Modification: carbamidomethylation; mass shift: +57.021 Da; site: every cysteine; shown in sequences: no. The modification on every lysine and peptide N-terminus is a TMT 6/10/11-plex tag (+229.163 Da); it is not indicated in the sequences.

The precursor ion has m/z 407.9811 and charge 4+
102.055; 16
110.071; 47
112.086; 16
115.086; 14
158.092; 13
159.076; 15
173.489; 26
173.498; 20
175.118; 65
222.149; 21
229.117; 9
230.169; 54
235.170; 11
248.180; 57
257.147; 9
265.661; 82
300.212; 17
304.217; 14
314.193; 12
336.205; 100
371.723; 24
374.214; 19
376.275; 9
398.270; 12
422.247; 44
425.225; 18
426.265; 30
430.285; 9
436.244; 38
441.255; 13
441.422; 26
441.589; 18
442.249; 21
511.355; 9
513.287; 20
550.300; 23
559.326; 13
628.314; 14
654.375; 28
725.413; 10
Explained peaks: 102.055 immonium E; 112.086 immonium R-NH3; 158.092 y1-NH3; 175.118 y1; 222.149 b2++; 229.117 LD internal; 230.169 whole tag; 257.147 y4-NH3++; 265.661 y4++; 314.193 y2-NH3; 336.205 b4++; 371.723 b5++; 426.265 b2-NH3; 436.244 b6++; 442.249 y3-NH3; 513.287 y4-NH3; 550.300 b8++; 628.314 y5-NH3; 654.375 b4-NH3; 725.413 b5-NH3
Sequence: GRLDAELDAQRR - 99%
Matched intensity: 60% | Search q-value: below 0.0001 | Order not shown by the fragments: G1-R2, L3-D4, L7-D8, A9-R11

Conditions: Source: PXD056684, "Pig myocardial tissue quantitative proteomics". Species sampled: Sus scrofa domesticus. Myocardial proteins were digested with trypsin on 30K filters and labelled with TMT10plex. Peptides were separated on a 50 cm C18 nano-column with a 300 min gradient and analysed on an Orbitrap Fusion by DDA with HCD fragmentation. Sample conditions: strain: Large White; material: myocardial tissue. The protease used was trypsin. Data were collected with HCD fragmentation on Orbitrap Fusion.